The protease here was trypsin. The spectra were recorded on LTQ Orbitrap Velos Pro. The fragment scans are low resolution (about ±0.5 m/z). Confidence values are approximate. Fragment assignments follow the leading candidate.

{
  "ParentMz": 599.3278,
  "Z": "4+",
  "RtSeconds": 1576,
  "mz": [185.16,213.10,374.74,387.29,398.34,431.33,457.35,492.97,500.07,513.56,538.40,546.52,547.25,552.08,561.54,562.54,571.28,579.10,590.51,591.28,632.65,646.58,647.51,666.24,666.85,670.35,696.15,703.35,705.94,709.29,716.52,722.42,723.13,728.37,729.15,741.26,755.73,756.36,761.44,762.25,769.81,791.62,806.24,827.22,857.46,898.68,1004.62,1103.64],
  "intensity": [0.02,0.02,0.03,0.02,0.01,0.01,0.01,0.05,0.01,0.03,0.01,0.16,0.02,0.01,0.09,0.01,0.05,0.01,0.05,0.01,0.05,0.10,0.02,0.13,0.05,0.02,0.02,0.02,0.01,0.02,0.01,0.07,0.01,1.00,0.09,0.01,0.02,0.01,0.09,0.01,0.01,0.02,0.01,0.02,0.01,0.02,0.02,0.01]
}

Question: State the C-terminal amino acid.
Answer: Arginine, R.

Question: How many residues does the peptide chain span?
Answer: Its length is 23 residues.

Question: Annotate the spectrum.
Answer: y21^3 (728.37), y19^3 (666.24), y12^2 (646.58), y10^2 (561.54), y22^3 (761.44), y18^3 (632.65), y9^2 (492.97), y14^3 (513.56), y3 (387.29), y15^2 (827.22), b2 (213.10), a2 (185.16)

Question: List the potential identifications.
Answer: LVGETGGKDFVVAHASARPDVLR - 99%

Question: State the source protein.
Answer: L-glutamate gamma-semialdehyde dehydrogenase (rocA1, A0A2I7W5T5), residues 294 to 316; number of other genes with the same peptide: 1.

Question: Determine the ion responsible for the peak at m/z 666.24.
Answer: The peak at m/z 666.24 belongs to y19^3, i.e. the last 19 residues (TGGKDFVVAHASARPDVLR), charge 3+.

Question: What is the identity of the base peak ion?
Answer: m/z 728.37 is assigned as y21^3, that is, the last 21 residues (GETGGKDFVVAHASARPDVLR), charge 3+.